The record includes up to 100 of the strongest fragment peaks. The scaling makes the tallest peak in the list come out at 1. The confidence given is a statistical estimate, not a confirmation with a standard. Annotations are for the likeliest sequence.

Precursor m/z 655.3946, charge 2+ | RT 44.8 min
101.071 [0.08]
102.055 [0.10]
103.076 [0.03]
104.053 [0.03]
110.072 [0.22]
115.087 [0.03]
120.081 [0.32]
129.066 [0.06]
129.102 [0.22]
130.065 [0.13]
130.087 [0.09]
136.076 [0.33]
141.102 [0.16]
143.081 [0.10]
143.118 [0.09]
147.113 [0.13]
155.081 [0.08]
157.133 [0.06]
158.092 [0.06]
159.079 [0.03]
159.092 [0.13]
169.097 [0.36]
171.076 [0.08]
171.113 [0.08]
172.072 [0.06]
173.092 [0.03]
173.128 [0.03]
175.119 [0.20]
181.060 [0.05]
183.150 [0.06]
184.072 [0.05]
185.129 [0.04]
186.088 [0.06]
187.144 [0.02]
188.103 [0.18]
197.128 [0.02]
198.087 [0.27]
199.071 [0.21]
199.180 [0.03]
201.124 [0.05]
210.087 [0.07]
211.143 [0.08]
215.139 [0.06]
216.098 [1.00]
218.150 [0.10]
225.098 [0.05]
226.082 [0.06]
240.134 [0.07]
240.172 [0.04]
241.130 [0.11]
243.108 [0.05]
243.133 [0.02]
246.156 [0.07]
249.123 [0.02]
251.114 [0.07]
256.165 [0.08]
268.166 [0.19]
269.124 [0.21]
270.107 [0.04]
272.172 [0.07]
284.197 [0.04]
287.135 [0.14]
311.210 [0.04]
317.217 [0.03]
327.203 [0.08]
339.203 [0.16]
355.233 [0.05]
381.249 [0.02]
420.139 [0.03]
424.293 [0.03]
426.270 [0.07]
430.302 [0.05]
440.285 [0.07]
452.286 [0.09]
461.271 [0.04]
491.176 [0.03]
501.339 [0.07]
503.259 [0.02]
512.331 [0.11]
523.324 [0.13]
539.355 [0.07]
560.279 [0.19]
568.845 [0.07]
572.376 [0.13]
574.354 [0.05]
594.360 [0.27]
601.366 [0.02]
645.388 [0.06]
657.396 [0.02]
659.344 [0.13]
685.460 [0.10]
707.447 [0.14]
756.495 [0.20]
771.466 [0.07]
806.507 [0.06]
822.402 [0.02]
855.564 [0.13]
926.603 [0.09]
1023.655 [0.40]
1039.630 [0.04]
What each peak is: 147.113 y1, 218.150 y2, 317.217 y3, 430.302 y4, 501.339 y5, 572.376 y6, 685.460 y7, 756.495 y8, 855.564 y9, 926.603 y10, 1023.655 y11, 512.331 y11++, 216.098 b2, 287.135 b3, 129.102 y1-H2O, 130.087 y1-NH3, 201.124 y2-NH3, 198.087 b2-H2O, 199.071 b2-NH3, 269.124 b3-H2O, 270.107 b3-NH3, 188.103 a2, 240.134 internal APA, 256.165 internal ALA, 268.166 internal PAV, 284.197 internal VAL, 327.203 internal ALAA, 339.203 internal APAV, 355.233 internal AVAL, 452.286 internal PAVAL, 523.324 internal PAVALA
Suggested sequence: NTAPAVALAALVAK
Certainty: very strong
Modified residues: none
Formula: C59H104N16O17
Calculated monoisotopic mass: 1308.7765 Da
Precursor mass error: -1.4 ppm
Explained intensity: 47%
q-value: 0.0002
Protein: mannose-1-phosphate guanylyltransferase (C3N96_21835, A0A5W7MT54)
Taxon: Salmonella enterica
Measured neutral mass: 1308.775 Da

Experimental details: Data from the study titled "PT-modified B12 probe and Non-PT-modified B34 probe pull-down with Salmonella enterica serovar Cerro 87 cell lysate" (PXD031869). Organism: Salmonella enterica subsp. enterica serovar Cerro. The sample: strain: Cerro 87; material: cell lysate pull-down; medium: LB; treatment: PT-modified DNA probe B12 pull-down. The digestion used trypsin. The instrument used was Q Exactive.